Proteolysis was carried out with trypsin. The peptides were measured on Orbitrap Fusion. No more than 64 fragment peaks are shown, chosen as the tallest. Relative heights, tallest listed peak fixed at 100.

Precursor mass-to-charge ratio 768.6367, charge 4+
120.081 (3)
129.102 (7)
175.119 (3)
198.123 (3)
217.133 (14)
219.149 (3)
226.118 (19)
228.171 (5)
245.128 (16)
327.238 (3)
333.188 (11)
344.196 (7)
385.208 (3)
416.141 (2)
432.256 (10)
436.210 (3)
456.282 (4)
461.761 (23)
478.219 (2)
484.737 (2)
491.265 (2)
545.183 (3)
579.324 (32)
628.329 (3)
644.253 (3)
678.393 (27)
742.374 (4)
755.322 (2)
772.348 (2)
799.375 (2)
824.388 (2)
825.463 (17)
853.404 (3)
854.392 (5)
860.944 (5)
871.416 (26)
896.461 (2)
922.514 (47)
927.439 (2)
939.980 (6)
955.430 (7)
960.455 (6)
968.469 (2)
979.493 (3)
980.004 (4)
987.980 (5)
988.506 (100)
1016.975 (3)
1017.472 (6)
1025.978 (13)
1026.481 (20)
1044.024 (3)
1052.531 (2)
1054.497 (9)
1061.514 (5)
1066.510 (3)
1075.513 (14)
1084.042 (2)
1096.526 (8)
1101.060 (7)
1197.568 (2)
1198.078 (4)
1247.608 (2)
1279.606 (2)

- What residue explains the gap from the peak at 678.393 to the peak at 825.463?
  gap=147.070; residue=phenylalanine (F); residue mass=147.068

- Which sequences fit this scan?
  VKVEGDNEPQPSAPREEGMVPFVFVGTR 99%

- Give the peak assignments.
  {"175.119": "y1 +R", "333.188": "y3 +GT", "432.256": "y4 +V", "579.324": "y5 +F", "678.393": "y6 +V", "825.463": "y7 +F", "922.514": "y8 +P", "461.761": "y8^2", "860.944": "y15^2", "896.461": "y16^2 +A", "939.980": "y17^2 +S", "988.506": "y18^2 +P", "1052.531": "y19^2 +Q", "1101.060": "y20^2 +P", "228.171": "b2 +VK", "327.238": "b3 +V", "456.282": "b4 +E", "628.329": "b6 +GD", "742.374": "b7 +N", "871.416": "b8 +E", "436.210": "b8^2", "968.469": "b9 +P", "484.737": "b9^2", "1096.526": "b10 +Q", "960.455": "b18^2", "1025.978": "b19^2 +M", "1075.513": "b20^2 +V", "1197.568": "b22^2 +PF", "979.493": "y18-H2O^2", "1044.024": "y19-NH3^2", "853.404": "b8-H2O", "854.392": "b8-NH3", "1016.975": "b19-H2O^2", "1017.472": "b19-NH3^2", "1066.510": "b20-H2O^2", "198.123": "internal-PQ-CO", "217.133": "internal-PF-CO", "226.118": "internal-PQ", "245.128": "internal-PF", "344.196": "internal-VPF", "416.141": "internal-EGDN", "491.265": "internal-PFVF", "120.081": "imm F", "1026.481": "b19^2 isotope", "1198.078": "b22^2 isotope"}